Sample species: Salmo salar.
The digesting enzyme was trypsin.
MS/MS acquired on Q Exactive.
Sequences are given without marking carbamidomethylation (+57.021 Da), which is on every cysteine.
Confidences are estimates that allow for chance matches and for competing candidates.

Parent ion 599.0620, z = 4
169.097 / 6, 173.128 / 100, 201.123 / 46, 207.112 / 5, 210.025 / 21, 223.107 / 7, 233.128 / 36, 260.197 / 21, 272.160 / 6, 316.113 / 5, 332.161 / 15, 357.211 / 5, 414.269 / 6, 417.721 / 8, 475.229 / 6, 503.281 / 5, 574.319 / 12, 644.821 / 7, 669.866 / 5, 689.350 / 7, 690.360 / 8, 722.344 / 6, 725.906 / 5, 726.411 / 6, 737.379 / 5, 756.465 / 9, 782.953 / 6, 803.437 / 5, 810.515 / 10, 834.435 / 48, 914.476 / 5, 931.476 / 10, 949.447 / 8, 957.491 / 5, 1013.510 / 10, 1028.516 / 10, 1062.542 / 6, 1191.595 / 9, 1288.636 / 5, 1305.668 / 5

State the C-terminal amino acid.
K (lysine).

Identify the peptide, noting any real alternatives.
SLAPYAEDLKDKLDPYAQDLK - confident

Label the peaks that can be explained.
169.10  internal AP
173.13  a2
201.12  b2
260.20  y2
272.16  b3
316.11  internal AED
332.16  internal APY
357.21  y3-H2O
417.72  y7++
475.23  y8++
503.28  y4
574.32  y5
644.82  y11-NH3++
737.38  y6
834.44  y7
931.48  y16++
1062.54  y9
1288.64  y11-NH3
1305.67  y11

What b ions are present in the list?
b2 and b3.

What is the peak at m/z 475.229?
What appears at m/z 475.229 is y8++, namely the last 8 residues (DPYAQDLK), charge 2+.

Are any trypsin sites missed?
Total missed: 2 (after K10 and K12).